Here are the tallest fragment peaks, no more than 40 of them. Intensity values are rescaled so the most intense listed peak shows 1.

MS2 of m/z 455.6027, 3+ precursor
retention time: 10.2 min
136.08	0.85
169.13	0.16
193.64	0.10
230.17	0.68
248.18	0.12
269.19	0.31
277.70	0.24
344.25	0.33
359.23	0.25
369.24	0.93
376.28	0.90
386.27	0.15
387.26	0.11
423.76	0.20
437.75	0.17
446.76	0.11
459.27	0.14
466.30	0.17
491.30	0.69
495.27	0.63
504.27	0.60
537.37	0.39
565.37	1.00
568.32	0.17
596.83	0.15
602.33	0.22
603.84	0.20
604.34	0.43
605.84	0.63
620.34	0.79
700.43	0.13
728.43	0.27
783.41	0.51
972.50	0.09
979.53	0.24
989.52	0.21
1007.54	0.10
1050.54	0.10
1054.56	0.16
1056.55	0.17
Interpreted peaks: y_1 = 376.28 | y_2 = 491.30 | y_3 = 620.34 | y_4 = 783.41 | y_6 = 979.53 | b_1 = 386.27 | b_1(2+) = 193.64 | b_5(2+) = 437.75 | b_6 = 989.52 | b_6(2+) = 495.27 | y_3-H2O = 602.33 | b_2-NH3 = 466.30 | b_3-NH3 = 565.37 | b_4-NH3 = 728.43 | b_6-NH3 = 972.50 | immonium Y = 136.08 | whole tag = 230.17
Possible identities: {"(+229.16)-RPVYEDK(+229.16)": 0.99}
Elemental formula: C56[13C]8H103N13[15N]2O17 | Error: -0.2 ppm | Matched intensity: 56% | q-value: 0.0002 | Neutral mass: 1363.786 Da

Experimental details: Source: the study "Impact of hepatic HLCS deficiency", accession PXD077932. Taxon: Mus musculus. Sample conditions: run type: fraction series; material: liver; genotype: Hlcs floxed; time: 24 h fasted; tmt mix: eGFP-injected control and iCre-injected Hlcs liver knockout; fraction: 1. enzyme=trypsin. Fragment spectra were generated by HCD and measured on Orbitrap Fusion Lumos.